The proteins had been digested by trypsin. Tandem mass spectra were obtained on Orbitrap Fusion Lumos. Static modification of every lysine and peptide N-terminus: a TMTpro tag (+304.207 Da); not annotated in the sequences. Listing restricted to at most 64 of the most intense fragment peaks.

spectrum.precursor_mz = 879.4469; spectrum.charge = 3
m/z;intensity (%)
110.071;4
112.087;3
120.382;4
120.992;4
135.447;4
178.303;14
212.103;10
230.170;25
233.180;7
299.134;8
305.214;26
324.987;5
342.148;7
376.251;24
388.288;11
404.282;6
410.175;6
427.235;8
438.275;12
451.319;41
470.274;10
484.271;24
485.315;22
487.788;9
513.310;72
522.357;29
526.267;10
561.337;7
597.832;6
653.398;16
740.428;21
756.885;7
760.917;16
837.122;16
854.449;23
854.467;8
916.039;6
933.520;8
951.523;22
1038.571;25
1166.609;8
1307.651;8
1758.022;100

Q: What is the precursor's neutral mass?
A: 2635.319 Da, calculated as (m/z − 1.00728) × 3.

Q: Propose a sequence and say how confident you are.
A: AHPPM(+15.99)IAVGSDDSSPNSMAK - firm, 99%

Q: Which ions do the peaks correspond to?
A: {"451.319": "y1", "522.357": "y2", "653.398": "y3", "740.428": "y4", "854.467": "y5", "951.523": "y6", "376.251": "b1", "513.310": "b2", "854.449": "b5", "484.271": "b6²⁺", "1038.571": "b7", "597.832": "b9²⁺", "933.520": "y6-H2O", "485.315": "a2", "212.103": "int PN", "299.134": "int SPN", "342.148": "int PPM(+15.99)", "526.267": "int PPM(+15.99)IA", "110.071": "Imm-H", "305.214": "tag ion"}

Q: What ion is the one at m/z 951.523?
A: m/z 951.523, ion y6, the last 6 residues (PNSMAK), charge 1+.

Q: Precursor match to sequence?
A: The theoretical m/z is 879.4483, which gives an error of -1.6 ppm.

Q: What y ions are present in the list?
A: y1, y2, y3, y4, y5 and y6.